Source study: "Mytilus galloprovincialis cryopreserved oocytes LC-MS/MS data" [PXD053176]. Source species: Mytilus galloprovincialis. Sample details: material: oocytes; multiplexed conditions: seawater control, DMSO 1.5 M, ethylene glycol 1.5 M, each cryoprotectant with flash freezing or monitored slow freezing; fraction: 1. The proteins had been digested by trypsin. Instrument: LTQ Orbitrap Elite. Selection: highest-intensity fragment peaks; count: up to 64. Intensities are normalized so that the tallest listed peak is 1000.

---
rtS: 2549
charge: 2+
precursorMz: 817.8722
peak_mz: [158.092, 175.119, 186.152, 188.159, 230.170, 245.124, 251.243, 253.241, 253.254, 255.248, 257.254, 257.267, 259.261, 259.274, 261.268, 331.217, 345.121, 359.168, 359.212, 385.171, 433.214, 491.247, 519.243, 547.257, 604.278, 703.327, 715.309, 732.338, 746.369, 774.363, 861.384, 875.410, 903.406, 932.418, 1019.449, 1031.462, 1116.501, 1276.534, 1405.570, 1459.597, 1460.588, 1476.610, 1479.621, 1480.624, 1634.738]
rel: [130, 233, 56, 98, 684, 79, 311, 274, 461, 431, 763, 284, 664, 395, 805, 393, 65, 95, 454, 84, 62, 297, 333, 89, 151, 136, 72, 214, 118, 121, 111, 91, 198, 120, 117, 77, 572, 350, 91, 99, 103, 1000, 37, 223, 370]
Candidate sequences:
1) [+229.1629]-EC[+57.0215]PSAEQGGGGGGSR - 0.99
Backbone bonds with an ion: 10 of 14
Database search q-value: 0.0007
Protein match: RNA helicase (MGAL_10B017427, A0A8B6CE51)
Location: 170-184
Species: Mytilus galloprovincialis
Labelled peaks:
- 175.119: y1+
- 433.214: y5+
- 547.257: y7+
- 604.278: y8+
- 732.338: y9+
- 861.384: y10+
- 932.418: y11+
- 1019.449: y12+
- 1116.501: y13+
- 1276.534: y14+
- 359.212: b1+
- 519.243: b2+
- 703.327: b4+
- 774.363: b5+
- 903.406: b6+
- 1031.462: b7+
- 158.092: y1-NH3+
- 245.124: y2-NH3+
- 359.168: y4-NH3+
- 715.309: y9-NH3+
- 331.217: a1+
- 491.247: a2+
- 746.369: a5+
- 875.410: a6+
- 1634.738: prec+
- 345.121: int(C[+57.0215]PS)
- 385.171: int(PSAE)
- 230.170: intact tag